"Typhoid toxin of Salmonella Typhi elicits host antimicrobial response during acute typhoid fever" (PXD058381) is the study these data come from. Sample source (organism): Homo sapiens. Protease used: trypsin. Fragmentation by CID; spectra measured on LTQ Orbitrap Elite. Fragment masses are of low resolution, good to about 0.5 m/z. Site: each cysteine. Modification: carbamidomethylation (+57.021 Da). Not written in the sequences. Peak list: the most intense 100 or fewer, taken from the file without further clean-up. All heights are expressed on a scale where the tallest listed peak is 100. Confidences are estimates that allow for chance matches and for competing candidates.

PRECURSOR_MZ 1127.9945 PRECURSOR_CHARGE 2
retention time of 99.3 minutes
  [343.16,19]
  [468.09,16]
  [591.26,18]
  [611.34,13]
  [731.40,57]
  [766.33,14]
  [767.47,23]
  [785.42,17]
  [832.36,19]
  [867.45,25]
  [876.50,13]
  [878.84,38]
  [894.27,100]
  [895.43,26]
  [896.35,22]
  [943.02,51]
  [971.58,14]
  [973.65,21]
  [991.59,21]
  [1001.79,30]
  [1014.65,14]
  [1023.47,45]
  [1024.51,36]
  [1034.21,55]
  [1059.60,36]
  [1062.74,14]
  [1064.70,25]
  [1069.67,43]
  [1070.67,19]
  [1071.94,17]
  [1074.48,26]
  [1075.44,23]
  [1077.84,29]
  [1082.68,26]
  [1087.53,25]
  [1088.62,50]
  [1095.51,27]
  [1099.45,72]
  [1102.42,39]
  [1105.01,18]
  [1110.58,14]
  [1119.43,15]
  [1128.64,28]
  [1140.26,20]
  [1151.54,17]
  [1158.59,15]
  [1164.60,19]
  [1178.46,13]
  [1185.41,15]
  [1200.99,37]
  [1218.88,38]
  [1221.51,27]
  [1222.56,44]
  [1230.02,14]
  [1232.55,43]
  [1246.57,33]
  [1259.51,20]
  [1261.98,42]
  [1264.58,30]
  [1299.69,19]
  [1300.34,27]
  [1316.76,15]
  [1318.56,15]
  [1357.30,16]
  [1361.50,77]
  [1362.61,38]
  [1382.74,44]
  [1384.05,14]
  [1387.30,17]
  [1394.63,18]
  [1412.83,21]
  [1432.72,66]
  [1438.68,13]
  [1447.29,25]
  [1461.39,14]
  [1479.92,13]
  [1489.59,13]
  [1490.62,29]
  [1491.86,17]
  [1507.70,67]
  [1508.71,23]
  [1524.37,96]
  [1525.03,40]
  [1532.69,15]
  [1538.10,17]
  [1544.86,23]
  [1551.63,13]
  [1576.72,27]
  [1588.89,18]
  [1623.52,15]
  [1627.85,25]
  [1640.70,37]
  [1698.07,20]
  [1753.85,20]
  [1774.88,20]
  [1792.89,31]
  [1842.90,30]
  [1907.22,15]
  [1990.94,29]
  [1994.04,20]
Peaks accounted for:
* 591.26 = y5+
* 731.40 = y7+
* 894.27 = y8+
* 895.43 = y8+ 13C
* 991.59 = b9+
* 1023.47 = y9+
* 1024.51 = y9+ 13C
* 1087.53 = b10-NH3+
* 1151.54 = y10+
* 1232.55 = b11+
* 1264.58 = y11+
* 1361.50 = b12+
* 1362.61 = b12+ 13C
* 1394.63 = y12-NH3+
* 1640.70 = y14+
* 1753.85 = y15+
* 1774.88 = b16-H2O+
* 1792.89 = b16+
Matches:
#1 AACAQLNDFLQEYGT(-18.01)QGCQV [40%]
#2 anything else [60%]
Observed mass: 2253.974 Da